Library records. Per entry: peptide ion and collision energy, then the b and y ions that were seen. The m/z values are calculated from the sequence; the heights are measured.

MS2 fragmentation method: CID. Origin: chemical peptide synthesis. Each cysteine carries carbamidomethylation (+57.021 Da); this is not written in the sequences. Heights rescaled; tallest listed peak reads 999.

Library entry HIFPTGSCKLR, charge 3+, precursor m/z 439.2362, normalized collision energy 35
175.119 40 y_1
248.139 20 b_4²⁺
251.150 340 b_2
288.203 140 y_2
298.663 10 b_5²⁺
332.184 80 y_5²⁺
360.695 110 y_6²⁺
370.690 30 b_7²⁺
398.219 140 b_3
411.219 90 y_7²⁺
416.298 140 y_3
450.705 90 b_8²⁺
459.745 400 y_8²⁺
533.279 999 y_9²⁺
571.295 30 b_10²⁺
576.329 130 y_4
589.821 210 y_10²⁺
596.319 30 b_5
653.341 70 b_6
663.361 50 y_5
720.382 140 y_6
740.373 20 b_7
821.430 60 y_7
900.403 20 b_8
918.483 50 y_8

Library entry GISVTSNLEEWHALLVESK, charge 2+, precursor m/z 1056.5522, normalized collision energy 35
357.213 10 b_4
363.187 210 y_3
458.261 40 b_5
462.256 370 y_4
545.293 30 b_6
575.340 460 y_5
606.325 40 y_10²⁺
659.336 20 b_7
670.846 30 y_11²⁺
688.424 410 y_6
727.388 30 y_12²⁺
759.461 579 y_7
769.386 40 b_14²⁺
772.420 100 b_8
784.409 70 y_13²⁺
825.928 40 b_15²⁺
827.925 220 y_14²⁺
875.462 30 b_16²⁺
878.449 599 y_15²⁺
896.520 839 y_8
901.463 60 b_9
927.983 270 y_16²⁺
939.983 40 b_17²⁺
971.499 789 y_17²⁺
983.499 20 b_18²⁺
1028.042 140 y_18²⁺
1030.505 200 b_10
1082.599 789 y_9
1211.642 709 y_10
1216.584 120 b_11
1340.684 999 y_11
1353.643 539 b_12
1424.680 450 b_13
1453.769 430 y_12
1537.765 639 b_14
1567.812 320 y_13
1650.849 500 b_15
1654.844 400 y_14
1749.917 719 b_16
1755.891 330 y_15
1854.960 20 y_16
1878.960 330 b_17
1965.992 20 b_18

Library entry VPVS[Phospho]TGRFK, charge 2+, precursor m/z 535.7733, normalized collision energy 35
197.128 10 b_2
389.186 20 b_7²⁺
437.713 60 y_7²⁺
450.282 20 y_3
486.239 999 y_8²⁺
507.304 180 y_4
608.352 10 y_5
775.350 10 y_6

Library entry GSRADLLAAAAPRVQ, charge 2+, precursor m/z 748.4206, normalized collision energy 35
246.145 10 y_2
301.162 80 b_3
372.199 30 b_4
428.238 20 b_9²⁺
487.226 709 b_5
499.299 170 y_4
570.336 150 y_5
600.310 70 b_6
625.852 699 b_13²⁺
641.373 160 y_6
675.386 190 b_14²⁺
676.394 100 y_13²⁺
712.410 230 y_7
713.394 140 b_7
719.910 20 y_14²⁺
783.447 360 y_8
784.431 180 b_8
855.468 110 b_9
896.531 250 y_9
926.505 180 b_10
997.543 470 b_11
1009.615 999 y_10
1124.642 90 y_11
1195.679 170 y_12
1349.765 10 b_14

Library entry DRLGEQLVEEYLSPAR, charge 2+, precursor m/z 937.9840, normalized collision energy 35
343.209 20 y_3
430.241 30 y_4
456.251 20 b_8²⁺
543.325 30 y_5
571.283 60 b_5
699.342 10 b_6
706.388 150 y_6
812.426 20 b_7
835.431 120 y_7
880.471 999 y_15²⁺
911.495 40 b_8
964.473 60 y_8
1040.537 90 b_9
1063.542 70 y_9
1169.580 110 b_10
1176.626 60 y_10
1304.684 110 y_11
1332.643 30 b_11
1445.727 60 b_12
1490.749 40 y_13
1532.759 60 b_13
1603.833 60 y_14
1700.849 40 b_15

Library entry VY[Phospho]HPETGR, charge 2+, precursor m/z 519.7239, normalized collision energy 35
175.119 70 y_1
231.619 10 y_4²⁺
232.140 40 y_2
280.145 30 y_5²⁺
333.188 250 y_3
343.105 150 b_2
348.675 609 y_6²⁺
353.633 30 b_5²⁺
404.157 20 b_6²⁺
432.668 60 b_7²⁺
462.231 280 y_4
470.190 400 y_7²⁺
480.164 999 b_3
559.283 889 y_5
577.217 30 b_4
696.342 220 y_6
706.260 120 b_5
864.329 30 b_7

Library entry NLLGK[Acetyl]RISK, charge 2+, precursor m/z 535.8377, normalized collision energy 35
228.134 200 b_2
234.145 90 y_2
284.676 20 b_5²⁺
341.218 300 b_3
347.229 40 y_3
365.732 40 y_6²⁺
398.240 30 b_4
419.269 10 b_7²⁺
422.274 669 y_7²⁺
462.785 40 b_8²⁺
478.816 170 y_8²⁺
503.330 180 y_4
568.345 20 b_5
673.436 80 y_5
724.446 80 b_6
730.457 999 y_6
837.531 210 b_7
843.541 719 y_7
924.562 220 b_8

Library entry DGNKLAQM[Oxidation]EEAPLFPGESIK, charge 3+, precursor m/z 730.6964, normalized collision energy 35
260.197 10 y_2
300.161 10 b_6²⁺
315.676 30 y_6²⁺
347.229 20 y_3
389.211 20 y_7²⁺
415.194 70 b_4
445.753 10 y_8²⁺
476.271 10 y_4
494.279 999 y_9²⁺
502.229 50 b_9²⁺
528.278 130 b_5
529.798 160 y_10²⁺
533.293 30 y_5
566.751 140 b_10²⁺
594.319 140 y_11²⁺
599.315 130 b_6
602.269 799 b_11²⁺
630.346 659 y_6
650.796 90 b_12²⁺
658.840 40 y_12²⁺
707.338 250 b_13²⁺
777.414 440 y_7
780.872 240 b_14²⁺
796.387 90 y_14²⁺
829.398 120 b_15²⁺
831.906 130 y_15²⁺
857.909 30 b_16²⁺
874.409 50 b_8
888.448 110 y_16²⁺
890.498 110 y_8
922.430 20 b_17²⁺
965.946 30 b_18²⁺
987.551 739 y_9
1003.451 30 b_9
1009.517 20 y_18²⁺
1022.488 20 b_19²⁺
1038.027 10 y_19²⁺
1058.588 100 y_10
1132.494 90 b_10
1187.631 20 y_11
1203.531 460 b_11

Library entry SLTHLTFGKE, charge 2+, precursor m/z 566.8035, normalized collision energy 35
201.123 62 b_2
276.155 62 y_2
302.171 62 b_3
333.177 185 y_3
347.692 82 y_6²⁺
400.719 82 b_7²⁺
416.222 165 y_7²⁺
429.229 51 b_8²⁺
439.230 103 b_4
466.745 700 y_8²⁺
480.245 196 y_4
493.277 999 b_9²⁺
523.287 155 y_9²⁺
552.314 433 b_5
581.293 330 y_5
653.362 237 b_6
694.377 268 y_6
800.430 175 b_7
831.436 227 y_7
857.452 381 b_8
932.484 258 y_8
985.547 206 b_9

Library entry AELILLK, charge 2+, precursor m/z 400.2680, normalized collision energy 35
147.113 40 y_1
201.087 400 b_2
243.686 10 y_4²⁺
260.197 50 y_2
300.228 20 y_5²⁺
314.171 100 b_3
364.749 20 y_6²⁺
373.281 100 y_3
427.255 40 b_4
486.365 200 y_4
540.339 40 b_5
599.449 999 y_5
653.423 70 b_6
728.492 30 y_6